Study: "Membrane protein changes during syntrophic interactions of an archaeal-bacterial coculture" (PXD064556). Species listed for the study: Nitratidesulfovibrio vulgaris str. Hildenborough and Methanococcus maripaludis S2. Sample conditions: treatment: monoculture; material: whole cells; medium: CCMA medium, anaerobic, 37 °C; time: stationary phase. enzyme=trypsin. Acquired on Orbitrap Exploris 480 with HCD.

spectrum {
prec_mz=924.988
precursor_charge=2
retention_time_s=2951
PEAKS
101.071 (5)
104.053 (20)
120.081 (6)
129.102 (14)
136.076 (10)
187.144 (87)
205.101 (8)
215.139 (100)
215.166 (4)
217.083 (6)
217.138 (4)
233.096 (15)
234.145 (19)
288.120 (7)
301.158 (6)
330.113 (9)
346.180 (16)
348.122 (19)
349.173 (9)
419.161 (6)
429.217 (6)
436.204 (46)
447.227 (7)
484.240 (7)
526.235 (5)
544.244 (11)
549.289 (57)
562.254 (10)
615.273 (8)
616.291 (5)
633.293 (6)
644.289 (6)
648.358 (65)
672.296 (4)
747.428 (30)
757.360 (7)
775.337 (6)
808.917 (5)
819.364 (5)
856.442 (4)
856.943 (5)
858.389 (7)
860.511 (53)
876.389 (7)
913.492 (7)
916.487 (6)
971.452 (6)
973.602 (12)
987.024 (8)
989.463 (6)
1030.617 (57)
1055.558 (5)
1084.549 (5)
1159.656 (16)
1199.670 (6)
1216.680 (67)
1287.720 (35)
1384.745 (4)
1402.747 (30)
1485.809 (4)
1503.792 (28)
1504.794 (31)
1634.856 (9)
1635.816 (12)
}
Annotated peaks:
- 234.15: y2
- 349.17: y3
- 436.20: y4
- 549.29: y5
- 648.36: y6
- 747.43: y7
- 860.51: y8
- 973.60: y9
- 1030.62: y10
- 1159.66: y11
- 1216.68: y12
- 1287.72: y13
- 1402.75: y14
- 1503.79: y15
- 215.14: b2
- 346.18: b3
- 447.23: b4
- 562.25: b5
- 633.29: b6
- 819.36: b8
- 989.46: b10
- 129.10: y1-H2O
- 1384.75: y14-H2O
- 808.92: y16-H2O++
- 429.22: b4-H2O
- 544.24: b5-H2O
- 971.45: b10-H2O
- 187.14: a2
- 205.10: internal MT-CO
- 217.08: internal TD
- 233.10: internal MT
- 288.12: internal TDA
- 330.11: internal MTD-H2O
- 348.12: internal MTD
- 419.16: internal MTDA
- 104.05: imm M
- 1504.79: y15 isotope
Peptide call: TLMTDAGEGILVVLSDSK - very strong, 99%
PTMs: none
Elemental formula: C79H137N19O29S
Monoisotopic mass: 1847.9550 Da
Bonds covered: 15 of 17
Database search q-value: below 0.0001
Protein: Roadblock/LAMTOR2 domain-containing protein (MMP1714, Q6LWJ5)
Protein positions: 76-93
Neutral mass: 1847.961 Da
Order taken from the database: T1-L2, S17-K18